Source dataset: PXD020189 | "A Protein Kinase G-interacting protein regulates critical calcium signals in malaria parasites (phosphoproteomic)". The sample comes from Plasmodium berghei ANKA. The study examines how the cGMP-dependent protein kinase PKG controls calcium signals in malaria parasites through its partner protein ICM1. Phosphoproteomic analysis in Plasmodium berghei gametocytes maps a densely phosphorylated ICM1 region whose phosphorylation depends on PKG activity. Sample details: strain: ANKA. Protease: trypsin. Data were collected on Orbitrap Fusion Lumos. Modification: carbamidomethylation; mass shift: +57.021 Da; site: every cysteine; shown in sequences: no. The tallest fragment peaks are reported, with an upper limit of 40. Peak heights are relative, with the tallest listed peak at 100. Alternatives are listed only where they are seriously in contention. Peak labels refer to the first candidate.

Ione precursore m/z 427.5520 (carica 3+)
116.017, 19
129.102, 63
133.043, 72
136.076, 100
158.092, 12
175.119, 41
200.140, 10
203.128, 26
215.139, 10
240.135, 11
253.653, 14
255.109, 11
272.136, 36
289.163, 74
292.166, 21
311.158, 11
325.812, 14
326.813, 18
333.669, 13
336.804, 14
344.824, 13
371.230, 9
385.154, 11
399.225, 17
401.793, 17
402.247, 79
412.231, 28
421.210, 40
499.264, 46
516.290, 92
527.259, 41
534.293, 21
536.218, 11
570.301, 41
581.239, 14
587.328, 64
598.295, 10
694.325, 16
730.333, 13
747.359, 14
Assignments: y(1) +R 175.12 | y(2) +N 289.16 | y(3) +I 402.25 | y(4) +N 516.29 | y(5) +A 587.33 | y(6) +C 747.36 | b(2) +YK 292.17 | b(3) +E 421.21 | b(4) +L 534.29 | b(5) +C 694.33 | y(1)-NH3 158.09 | y(2)-NH3 272.14 | y(4)-NH3 499.26 | y(5)-NH3 570.30 | y(6)-NH3 730.33 | internal KEL 371.23 | immonium C(cam) 133.04 | immonium Y 136.08
Proposed sequence: YKELCANINR (95%)
Modified residues: only the fixed ones | Elemental formula: C54H89N17O17S | Mass error: -0.1 ppm | Matched intensity: 67% | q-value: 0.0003 | Source protein: FACT complex subunit (PBANKA_1232200, A0A509ANT9) | Position in protein: 280-289 | Precursor neutral mass: 1279.634 Da | Order not shown by the fragments: Y1-K2